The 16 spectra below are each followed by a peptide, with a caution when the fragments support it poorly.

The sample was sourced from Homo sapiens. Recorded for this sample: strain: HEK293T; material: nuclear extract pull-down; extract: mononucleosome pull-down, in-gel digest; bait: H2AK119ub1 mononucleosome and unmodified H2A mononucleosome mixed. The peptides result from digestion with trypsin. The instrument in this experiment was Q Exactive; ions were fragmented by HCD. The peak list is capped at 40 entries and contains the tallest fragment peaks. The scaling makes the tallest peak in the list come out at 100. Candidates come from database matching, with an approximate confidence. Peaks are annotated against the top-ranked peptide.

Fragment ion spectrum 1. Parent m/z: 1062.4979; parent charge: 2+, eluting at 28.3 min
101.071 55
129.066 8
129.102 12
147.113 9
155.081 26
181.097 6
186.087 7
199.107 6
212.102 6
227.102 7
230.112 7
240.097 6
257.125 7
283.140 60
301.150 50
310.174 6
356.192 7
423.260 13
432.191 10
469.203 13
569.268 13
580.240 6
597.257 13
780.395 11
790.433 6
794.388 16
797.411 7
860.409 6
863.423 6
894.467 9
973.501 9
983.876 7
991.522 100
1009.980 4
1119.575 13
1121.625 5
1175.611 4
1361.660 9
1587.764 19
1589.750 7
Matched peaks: Q immonium at 101.07, y1-18 at 129.10, y1 at 147.11, b2-18 at 155.08, internal QGA at 257.13, b3-18 at 283.14, b3 at 301.15, y2 at 310.17, y3 at 423.26, b4 at 432.19
Candidate: ATQMPE(cam)GGQGAPPMYQLYK (very low) or ATQMPEGGQGAPPM(cam)YQLYK (very low)
The peaks do not settle the modification site.
Neutral mass: 2122.981 Da

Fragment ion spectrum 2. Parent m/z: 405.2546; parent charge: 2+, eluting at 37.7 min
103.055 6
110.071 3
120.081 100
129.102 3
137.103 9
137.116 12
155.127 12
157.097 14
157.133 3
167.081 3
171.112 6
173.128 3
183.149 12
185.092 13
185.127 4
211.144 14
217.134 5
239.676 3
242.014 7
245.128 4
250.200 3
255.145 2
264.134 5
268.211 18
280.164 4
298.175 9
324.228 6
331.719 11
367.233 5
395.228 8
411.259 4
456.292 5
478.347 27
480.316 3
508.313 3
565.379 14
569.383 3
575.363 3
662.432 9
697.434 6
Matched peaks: F immonium at 120.08, y1-18 at 137.12, y1 at 155.13, internal PS-28 at 157.10, internal PS-18 at 167.08, internal PI-28 at 183.15, internal PS at 185.09, internal PI at 211.14, a2 at 217.13, y4(2+) at 239.68, b2 at 245.13, y2-18 at 250.20, y2 at 268.21, internal SPI-18 at 280.16, internal SPI at 298.18, internal PIL at 324.23, y6(2+) at 331.72, internal PSPI at 395.23, internal SPIL at 411.26, y4 at 478.35, internal PSPIL at 508.31, y5 at 565.38, y6 at 662.43
Candidate: FPSPILK(+8) (very high)
Molecular formula: C34[13C]6H64N6[15N]2O9 | Monoisotopic mass: 808.4938 Da | Explained intensity: 80% | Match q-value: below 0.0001 | Neutral mass: 808.495 Da

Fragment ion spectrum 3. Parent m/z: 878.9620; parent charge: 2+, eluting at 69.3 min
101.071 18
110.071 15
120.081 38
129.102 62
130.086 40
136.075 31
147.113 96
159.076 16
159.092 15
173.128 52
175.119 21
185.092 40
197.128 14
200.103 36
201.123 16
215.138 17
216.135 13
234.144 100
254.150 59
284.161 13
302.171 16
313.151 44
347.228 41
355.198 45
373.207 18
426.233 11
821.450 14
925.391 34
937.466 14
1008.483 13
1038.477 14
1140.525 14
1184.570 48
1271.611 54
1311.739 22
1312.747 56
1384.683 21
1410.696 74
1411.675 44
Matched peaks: F immonium at 120.08, y1-18 at 129.10, y1-17 at 130.09, y1 at 147.11, b2 at 159.08, internal SL-28 at 173.13, internal PS at 185.09, internal LT-18 at 197.13, internal SL at 201.12, internal LT at 215.14, y2-18 at 216.14, y2 at 234.14, b3-18 at 254.15, internal SLT-18 at 284.16, internal SLT at 302.17, internal GPSA at 313.15, y3 at 347.23, b4-18 at 355.20, b4 at 373.21, y13 at 1271.61, b15 at 1410.70
Candidate: ASLTLSGGPSALAFDLSK plus a sodium ion in place of a proton (+21.982 Da), site not determined (low)
Neutral mass: 1755.909 Da

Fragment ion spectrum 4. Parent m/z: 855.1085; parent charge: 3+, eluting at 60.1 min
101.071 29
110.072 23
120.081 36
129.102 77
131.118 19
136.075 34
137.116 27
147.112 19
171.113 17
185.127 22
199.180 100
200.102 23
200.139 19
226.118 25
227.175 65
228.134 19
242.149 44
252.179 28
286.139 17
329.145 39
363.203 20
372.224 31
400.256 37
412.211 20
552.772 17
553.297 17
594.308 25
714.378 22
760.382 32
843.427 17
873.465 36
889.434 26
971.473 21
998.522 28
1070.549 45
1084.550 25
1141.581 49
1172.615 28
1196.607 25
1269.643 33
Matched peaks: Q immonium at 101.07, F immonium at 120.08, y1-18 at 129.10, Y immonium at 136.08, y1 at 147.11, y2-18 at 200.14, y4 at 372.22, b9(2+) at 552.77, y7 at 714.38, y8 at 843.43, y9 at 971.47, y10 at 1084.55
Candidate: D(cam)KNSVNFKNIYVLQELDNPGAK (very low) or DKNSVNFK(cam)NIYVLQELDNPGAK (very low) or DK(cam)NSVNFKNIYVLQELDNPGAK (very low) or (cam)-DKNSVNFKNIYVLQELDNPGAK (very low)
The peaks do not settle the modification site.
Neutral mass: 2562.304 Da

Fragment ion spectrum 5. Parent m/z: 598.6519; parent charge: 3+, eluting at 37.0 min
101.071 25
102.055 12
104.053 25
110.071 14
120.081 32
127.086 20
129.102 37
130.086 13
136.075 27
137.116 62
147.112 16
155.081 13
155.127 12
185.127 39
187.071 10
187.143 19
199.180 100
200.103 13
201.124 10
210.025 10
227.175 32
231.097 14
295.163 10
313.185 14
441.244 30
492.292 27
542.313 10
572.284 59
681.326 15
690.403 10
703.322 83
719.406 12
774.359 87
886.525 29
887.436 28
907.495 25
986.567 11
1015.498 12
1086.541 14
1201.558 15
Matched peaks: Q immonium at 101.07, E immonium at 102.06, M immonium at 104.05, y1 at 185.13, internal DA at 187.07, a2 at 199.18, internal AQ at 200.10, b2 at 227.18, internal TE at 231.10, y2 at 313.19, y3 at 441.24, y4 at 572.28, y5 at 703.32, y6 at 774.36, y7 at 887.44, b8 at 907.50, y8 at 1015.50, y9 at 1086.54, y10 at 1201.56
Candidate: LLTEK(+8)DAQIAMMQQR(+10) (very high)
Molecular formula: C62[13C]12H130N16[15N]6O24S2 | Monoisotopic mass: 1792.9294 Da | Explained intensity: 61% | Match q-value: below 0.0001 | Neutral mass: 1792.934 Da

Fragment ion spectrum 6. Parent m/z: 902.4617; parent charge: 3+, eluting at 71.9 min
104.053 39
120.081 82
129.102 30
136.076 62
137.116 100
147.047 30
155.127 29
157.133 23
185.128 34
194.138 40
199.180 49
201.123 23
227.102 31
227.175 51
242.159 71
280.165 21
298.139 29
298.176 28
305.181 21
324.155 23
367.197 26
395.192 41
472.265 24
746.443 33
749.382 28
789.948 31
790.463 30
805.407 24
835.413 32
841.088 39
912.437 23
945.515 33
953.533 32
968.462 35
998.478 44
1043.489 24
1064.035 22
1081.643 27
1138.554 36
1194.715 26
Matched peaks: M immonium at 104.05, F immonium at 120.08, Y immonium at 136.08, y1-18 at 137.12, y1 at 155.13, a2 at 157.13, b2 at 185.13, y2 at 242.16, internal PVT-18 at 280.17, internal PEA at 298.14, internal PVT at 298.18, internal PPE at 324.16, internal APPE at 395.19, y4 at 472.27, y7 at 805.41, y23(3+) at 841.09, y8 at 968.46, y19(2+) at 1064.04, y10 at 1138.55
Candidate: IAPPEAPVTGYMFGK(+8)GIYFADMVSK(+8) (high)
Molecular formula: C114[13C]12H189N23[15N]4O34S2 | Monoisotopic mass: 2704.3616 Da | Explained intensity: 53% | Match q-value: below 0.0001 | Neutral mass: 2704.363 Da

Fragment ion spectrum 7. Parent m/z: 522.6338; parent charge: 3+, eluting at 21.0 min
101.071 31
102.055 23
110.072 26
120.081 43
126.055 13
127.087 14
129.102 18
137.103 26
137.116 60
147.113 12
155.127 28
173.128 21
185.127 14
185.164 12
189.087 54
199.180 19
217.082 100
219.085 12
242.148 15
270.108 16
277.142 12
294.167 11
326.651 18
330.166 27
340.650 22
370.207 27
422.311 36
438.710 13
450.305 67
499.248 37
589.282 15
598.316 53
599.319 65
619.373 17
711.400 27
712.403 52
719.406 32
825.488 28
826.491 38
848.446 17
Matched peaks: E immonium at 102.06, y1-18 at 137.12, y1 at 155.13, a4 at 422.31, b4 at 450.31, y5 at 619.37, b7 at 719.41, b8 at 848.45
Candidate: R(+10)LGLPGDEVDNK(+8)VK(+8) (moderate)
Neutral mass: 1564.880 Da

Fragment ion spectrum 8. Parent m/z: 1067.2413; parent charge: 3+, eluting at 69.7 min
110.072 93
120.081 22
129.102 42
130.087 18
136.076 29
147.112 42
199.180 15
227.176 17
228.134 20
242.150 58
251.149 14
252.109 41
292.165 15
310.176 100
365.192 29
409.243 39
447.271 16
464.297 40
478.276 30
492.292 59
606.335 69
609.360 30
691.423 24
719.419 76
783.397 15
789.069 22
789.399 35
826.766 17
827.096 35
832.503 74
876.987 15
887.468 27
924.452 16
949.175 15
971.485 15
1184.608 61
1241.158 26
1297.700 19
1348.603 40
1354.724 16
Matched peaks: H immonium at 110.07, y1-18 at 129.10, y1-17 at 130.09, Y immonium at 136.08, y1 at 147.11, internal LL-28 at 199.18, internal LL at 227.18, internal NI at 228.13, b3 at 242.15, internal LH at 251.15, internal HN at 252.11, y2-18 at 292.17, y2 at 310.18, internal LHN at 365.19, y3 at 409.24, a5 at 464.30, internal LLHN at 478.28, b5 at 492.29, b6 at 606.34, y5 at 609.36, a7 at 691.42, b7 at 719.42, b8 at 832.50, y15(2+) at 876.99, y21(2+) at 1184.61, y22(2+) at 1241.16, y23(2+) at 1297.70, y24(2+) at 1354.72
Candidate: AGLLHNILPSQSTDLHH(cam)SVGTELLSLVYK (very low) or AGLLHNILPSQSTDLH(cam)HSVGTELLSLVYK (very low) or AGLLHNILPSQSTDLHHSVGTE(cam)LLSLVYK (very low)
The peaks do not settle the modification site.
Neutral mass: 3198.702 Da

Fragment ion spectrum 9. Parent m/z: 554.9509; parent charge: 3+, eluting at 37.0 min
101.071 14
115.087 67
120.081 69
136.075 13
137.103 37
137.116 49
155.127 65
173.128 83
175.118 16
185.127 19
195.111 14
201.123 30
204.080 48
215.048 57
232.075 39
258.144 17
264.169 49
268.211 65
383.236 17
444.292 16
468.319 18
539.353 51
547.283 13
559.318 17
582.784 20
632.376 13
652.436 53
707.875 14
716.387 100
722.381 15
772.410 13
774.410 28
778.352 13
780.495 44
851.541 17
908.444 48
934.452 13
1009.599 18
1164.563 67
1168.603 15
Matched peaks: Q immonium at 101.07, F immonium at 120.08, y1-18 at 137.12, y1 at 155.13, a2 at 204.08, b2 at 232.08, y2 at 268.21, y3 at 383.24, internal PR(+10)PEG at 547.28, y12-17(2+) at 707.88, y12(2+) at 716.39, y6 at 772.41, b7 at 778.35, y10 at 1168.60
Candidate: AC(cam)PR(+10)PEGLNFQDLK(+8) (very high)
Molecular formula: C59[13C]12H113N15[15N]6O22S | Monoisotopic mass: 1661.8314 Da | Explained intensity: 39% | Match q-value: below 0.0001 | Neutral mass: 1661.831 Da

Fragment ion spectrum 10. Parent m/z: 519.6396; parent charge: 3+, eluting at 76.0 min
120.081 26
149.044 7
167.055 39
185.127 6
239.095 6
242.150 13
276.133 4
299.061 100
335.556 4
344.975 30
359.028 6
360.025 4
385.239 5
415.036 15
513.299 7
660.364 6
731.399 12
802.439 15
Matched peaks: F immonium at 120.08, y1 at 185.13, b2 at 242.15, y3 at 385.24, y4 at 513.30, y5 at 660.36, y6 at 731.40, y7 at 802.44
Candidate: IQLSSLIAAFQVTR(+10) (very high)
Molecular formula: C64[13C]6H119N15[15N]4O20 | Monoisotopic mass: 1555.8961 Da | Explained intensity: 29% | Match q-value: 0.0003 | Neutral mass: 1555.897 Da

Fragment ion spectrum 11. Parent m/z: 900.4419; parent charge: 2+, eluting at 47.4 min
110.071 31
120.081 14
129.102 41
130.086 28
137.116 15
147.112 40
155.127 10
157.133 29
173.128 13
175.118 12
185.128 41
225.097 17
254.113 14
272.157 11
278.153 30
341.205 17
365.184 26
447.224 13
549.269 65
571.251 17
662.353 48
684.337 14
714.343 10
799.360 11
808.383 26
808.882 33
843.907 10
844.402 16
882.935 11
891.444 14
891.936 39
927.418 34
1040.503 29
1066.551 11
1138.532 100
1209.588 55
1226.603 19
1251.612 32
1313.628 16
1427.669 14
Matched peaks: y1-18 at 129.10, y1-17 at 130.09, y1 at 147.11, a2 at 157.13, b2 at 185.13, b3 at 272.16, y2 at 278.15, y3 at 365.18, y5 at 549.27, y6 at 662.35, y14(2+) at 714.34, y7 at 799.36, y16(2+) at 808.38, y16(2+) isotope at 808.88, y17(2+) at 843.91, y17(2+) isotope at 844.40, precursor-18(2+) at 891.44, precursor-17(2+) at 891.94, y9 at 927.42, y10 at 1040.50, b12 at 1138.53, y12-17 at 1209.59, y12 at 1226.60, b13 at 1251.61, y13 at 1313.63, y14 at 1427.67
Candidate: LASTNSSVLGADLPSSMK, carrying a sodium ion in place of a proton (+21.982 Da) at an undetermined site (high)
Neutral mass: 1798.869 Da

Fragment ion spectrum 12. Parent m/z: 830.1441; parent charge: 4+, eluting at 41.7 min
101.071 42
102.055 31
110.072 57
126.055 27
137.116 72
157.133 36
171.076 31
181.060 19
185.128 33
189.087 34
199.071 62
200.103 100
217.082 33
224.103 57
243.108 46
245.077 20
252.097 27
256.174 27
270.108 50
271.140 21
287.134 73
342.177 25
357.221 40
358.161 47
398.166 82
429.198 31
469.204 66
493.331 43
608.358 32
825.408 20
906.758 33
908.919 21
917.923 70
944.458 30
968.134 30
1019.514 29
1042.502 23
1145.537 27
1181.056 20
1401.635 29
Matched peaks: Q immonium at 101.07, a1 at 102.06, H immonium at 110.07, y1-18 at 137.12, internal AI-28 at 157.13, internal AI at 185.13, a2 at 189.09, b2-18 at 199.07, internal AQ at 200.10, b2 at 217.08, internal ED at 245.08, y2 at 256.17, b3-18 at 270.11, internal AQA at 271.14, internal SAQ at 287.13, y3 at 357.22, internal IED at 358.16, b4-18 at 398.17, internal AIED at 429.20, b5-18 at 469.20, y4 at 493.33, y5 at 608.36, y23(3+) at 825.41, y25(3+) at 906.76, y17-18(2+) at 908.92, y17(2+) at 917.92, y26(3+) at 944.46, y27(3+) at 968.13, y9 at 1042.50, y21(2+) at 1145.54, y22(2+) at 1181.06, y12 at 1401.64
Candidate: ESAQAIEDLAGFK(+8)DPAAGHTEESMTDDK(+8)TTK(+8) (high)
Molecular formula: C119[13C]18H217N31[15N]6O55S | Monoisotopic mass: 3316.5467 Da | Explained intensity: 84% | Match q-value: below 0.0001 | Neutral mass: 3316.547 Da

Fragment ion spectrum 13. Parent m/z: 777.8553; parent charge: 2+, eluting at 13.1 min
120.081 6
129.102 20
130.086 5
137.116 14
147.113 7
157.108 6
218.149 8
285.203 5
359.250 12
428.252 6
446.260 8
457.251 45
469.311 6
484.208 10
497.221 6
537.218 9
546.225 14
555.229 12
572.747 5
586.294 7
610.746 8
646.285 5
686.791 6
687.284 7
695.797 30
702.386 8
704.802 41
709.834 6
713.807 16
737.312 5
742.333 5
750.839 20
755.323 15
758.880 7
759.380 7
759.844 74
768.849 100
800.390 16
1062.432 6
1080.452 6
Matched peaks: y1-18 at 129.10, y1-17 at 130.09, y1 at 147.11, y2 at 218.15, b2 at 285.20, b4 at 457.25, y4 at 484.21, b5 at 586.29, b11-18(2+) at 610.75, b13-18(2+) at 695.80, b13(2+) at 704.80, y7-18 at 737.31, y7 at 755.32, precursor-18(2+) at 768.85, b7 at 800.39, y10-18 at 1080.45
Candidate: RKGDEVDGVDEVAK + a calcium ion in place of two protons (+37.947 Da) (site open) (high)
Neutral mass: 1553.696 Da

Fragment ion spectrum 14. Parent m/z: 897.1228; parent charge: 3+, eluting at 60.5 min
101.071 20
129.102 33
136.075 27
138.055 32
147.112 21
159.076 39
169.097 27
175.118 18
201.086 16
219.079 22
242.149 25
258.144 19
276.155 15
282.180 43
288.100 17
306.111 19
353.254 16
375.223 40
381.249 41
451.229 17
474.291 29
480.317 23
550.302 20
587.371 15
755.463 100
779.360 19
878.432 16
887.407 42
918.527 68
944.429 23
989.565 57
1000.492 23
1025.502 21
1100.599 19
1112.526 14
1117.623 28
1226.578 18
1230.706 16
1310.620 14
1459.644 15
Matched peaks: Q immonium at 101.07, y1-18 at 129.10, Y immonium at 136.08, y1 at 147.11, internal AS at 159.08, internal PA at 169.10, internal AE at 201.09, internal LQ at 242.15, b2 at 258.14, y2 at 276.16, internal PAL at 282.18, y3 at 375.22, internal PALV at 381.25, y4 at 474.29, internal PALVV at 480.32, y5 at 587.37, y7 at 755.46, b8 at 887.41, y8 at 918.53, y9 at 989.57, b9 at 1000.49, y10-17 at 1100.60, y10 at 1117.62, y11 at 1230.71, b13 at 1459.64
Candidate: KEEENASVID(cam)SAELQAYPALVVEK (very low) or KEEENASVIDSAE(cam)LQAYPALVVEK (very low)
The peaks do not settle the modification site.
Neutral mass: 2688.347 Da

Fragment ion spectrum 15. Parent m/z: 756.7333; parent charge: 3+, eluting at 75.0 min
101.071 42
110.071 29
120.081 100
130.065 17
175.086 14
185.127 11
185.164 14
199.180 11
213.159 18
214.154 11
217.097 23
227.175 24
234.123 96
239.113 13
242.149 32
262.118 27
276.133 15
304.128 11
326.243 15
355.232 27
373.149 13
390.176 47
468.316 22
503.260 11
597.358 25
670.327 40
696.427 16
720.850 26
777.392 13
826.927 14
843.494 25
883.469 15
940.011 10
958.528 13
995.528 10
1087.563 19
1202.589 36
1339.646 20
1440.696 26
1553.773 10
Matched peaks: Q immonium at 101.07, H immonium at 110.07, F immonium at 120.08, y1 at 185.13, internal LV-28 at 185.16, internal LL-28 at 199.18, internal LV at 213.16, internal LL at 227.18, a2 at 234.12, internal TH at 239.11, y2 at 242.15, b2 at 262.12, internal FQ at 276.13, internal LLV at 326.24, y3 at 355.23, b3-17 at 373.15, b3 at 390.18, y4 at 468.32, b4 at 503.26, y5 at 597.36, y11(2+) at 670.33, y6 at 696.43, y12(2+) at 720.85, y13(2+) at 777.39, y14(2+) at 826.93, y7 at 843.49, y15(2+) at 883.47, y16(2+) at 940.01, y8 at 958.53, y17-17(2+) at 995.53, y9 at 1087.56, y10 at 1202.59, y11 at 1339.65, y12 at 1440.70, y13 at 1553.77
Candidate: NFQLLVITHDEDFVELLGR(+10) (very high)
Molecular formula: C97[13C]6H160N22[15N]4O31 | Monoisotopic mass: 2267.1826 Da | Explained intensity: 92% | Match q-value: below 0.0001 | Neutral mass: 2267.178 Da

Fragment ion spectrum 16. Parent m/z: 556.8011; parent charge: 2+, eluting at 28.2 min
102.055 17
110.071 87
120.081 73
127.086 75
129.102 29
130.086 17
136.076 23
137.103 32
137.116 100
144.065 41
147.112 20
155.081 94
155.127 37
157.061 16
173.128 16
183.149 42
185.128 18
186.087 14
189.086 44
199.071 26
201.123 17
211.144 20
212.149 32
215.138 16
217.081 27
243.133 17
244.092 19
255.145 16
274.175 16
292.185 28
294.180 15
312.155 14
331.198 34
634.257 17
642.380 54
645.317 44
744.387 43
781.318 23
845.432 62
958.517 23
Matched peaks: E immonium at 102.06, a2 at 127.09, b2 at 155.08, y2-17 at 255.15, y5 at 645.32, y6 at 744.39, y7 at 845.43, y8 at 958.52
Candidate: GPLTVE(me)ETPR (very low) or GPLTVEE(me)TPR (very low)
The peaks do not settle the modification site.
Neutral mass: 1111.588 Da